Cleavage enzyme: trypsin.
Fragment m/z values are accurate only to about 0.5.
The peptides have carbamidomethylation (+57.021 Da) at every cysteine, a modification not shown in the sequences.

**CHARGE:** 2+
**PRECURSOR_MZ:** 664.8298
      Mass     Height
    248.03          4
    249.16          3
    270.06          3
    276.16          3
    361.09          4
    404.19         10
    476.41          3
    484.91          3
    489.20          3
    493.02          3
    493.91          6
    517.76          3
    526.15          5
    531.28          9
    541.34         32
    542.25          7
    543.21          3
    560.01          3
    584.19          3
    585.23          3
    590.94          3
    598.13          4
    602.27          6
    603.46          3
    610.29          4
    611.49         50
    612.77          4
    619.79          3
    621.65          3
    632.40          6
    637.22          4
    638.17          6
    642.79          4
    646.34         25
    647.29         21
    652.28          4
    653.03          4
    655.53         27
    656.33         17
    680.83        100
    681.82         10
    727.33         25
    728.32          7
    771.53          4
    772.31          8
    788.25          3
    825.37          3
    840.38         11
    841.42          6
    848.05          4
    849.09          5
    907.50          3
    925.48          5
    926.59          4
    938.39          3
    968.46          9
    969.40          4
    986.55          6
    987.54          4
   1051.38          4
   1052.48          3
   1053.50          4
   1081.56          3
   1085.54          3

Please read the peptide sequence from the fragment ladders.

Precursor at m/z 664.8298 and 2+, hence neutral mass 1327.645 Da.

The y ions, taken from the C-terminus, build up from water plus a proton (19.018):
y2 276.16: +257.14 = possibly A + W, or C(+57.02) + P, or E + K/Q, or R + T (order not shown)
y3 404.19: +128.03 = K/Q
y4 541.34: +137.15 = H
y5 727.33: +185.99 = W
y6 840.38: +113.05 = L/I
y7 968.46: +128.08 = K/Q
y8 1081.56: +113.10 = L/I
Last y ion to MH+: 247.09 = possibly C(+57.02) + S (order not shown)

b ladder, read from the N-terminal end, beginning with a proton (1.007):
b2 248.03: +247.02 = possibly C(+57.02) + S (order not shown)
b3 361.09: +113.06 = L/I
b4 489.20: +128.11 = K/Q
b5 602.27: +113.07 = L/I
b7 925.48: +323.21 = possibly C(+57.02) + Y, or H + W (order not shown)
b8 1053.50: +128.02 = K/Q
From the last b ion to the whole peptide (MH+ - H2O): 257.14 = possibly A + W, or C(+57.02) + P, or E + K/Q, or R + T (order not shown)

That gives {247.02}L(K/Q)LWH(K/Q){257.14}; these steps do not settle the rest. Mass does not tell L from I, so L stands for either.

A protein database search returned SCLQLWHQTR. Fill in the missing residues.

247.02: SC(cam), 247.063 by calculation
257.14: TR, 257.149 by calculation
The peptide's calculated mass is 1327.646 Da.

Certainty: secure
Annotated peaks: {"248.03": "b2", "276.16": "y2", "361.09": "b3", "404.19": "y3", "489.20": "b4", "541.34": "y4", "542.25": "y4 isotope", "584.19": "b5-18", "602.27": "b5", "603.46": "b5 isotope", "655.53": "p-18^2", "727.33": "y5", "728.32": "y5 isotope", "840.38": "y6", "841.42": "y6 isotope", "925.48": "b7", "926.59": "b7 isotope", "968.46": "y7", "969.40": "y7 isotope", "1053.50": "b8", "1081.56": "y8"}